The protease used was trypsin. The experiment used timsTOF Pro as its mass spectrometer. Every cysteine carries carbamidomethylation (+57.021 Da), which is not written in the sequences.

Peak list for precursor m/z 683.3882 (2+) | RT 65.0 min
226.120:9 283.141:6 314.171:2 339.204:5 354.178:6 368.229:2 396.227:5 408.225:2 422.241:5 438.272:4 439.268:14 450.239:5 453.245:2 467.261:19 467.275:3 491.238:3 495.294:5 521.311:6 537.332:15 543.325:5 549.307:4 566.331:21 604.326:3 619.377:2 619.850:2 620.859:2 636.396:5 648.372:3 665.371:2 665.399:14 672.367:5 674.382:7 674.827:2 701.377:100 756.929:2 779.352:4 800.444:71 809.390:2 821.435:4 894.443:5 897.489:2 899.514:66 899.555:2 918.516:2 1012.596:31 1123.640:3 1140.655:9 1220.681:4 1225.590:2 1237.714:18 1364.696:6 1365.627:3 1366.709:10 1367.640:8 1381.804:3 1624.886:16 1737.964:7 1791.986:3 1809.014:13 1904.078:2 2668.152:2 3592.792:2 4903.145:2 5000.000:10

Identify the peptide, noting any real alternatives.
AGPQLVVPLMNAR (prob. 0.99)

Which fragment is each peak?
{"226.12": "b3+", "283.14": "int GPQ", "339.20": "int PQL", "354.18": "b4+", "396.23": "int GPQL", "438.27": "int PQLV", "439.27": "a5+", "450.24": "b5-NH3+", "467.26": "b5+", "491.24": "y4+", "549.31": "b6-NH3+", "566.33": "b6+", "604.33": "y5+", "648.37": "b7-NH3+", "665.40": "b7+", "674.38": "p-H2O++", "701.38": "y6+", "800.44": "y7+", "899.51": "y8+", "1012.60": "y9+", "1123.64": "y10-NH3+", "1140.66": "y10+", "1220.68": "y11-NH3+", "1237.71": "y11+"}

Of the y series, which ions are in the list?
y4, y5, y6, y7, y8, y9, y10 and y11.

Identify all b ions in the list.
b3, b4, b5, b6 and b7.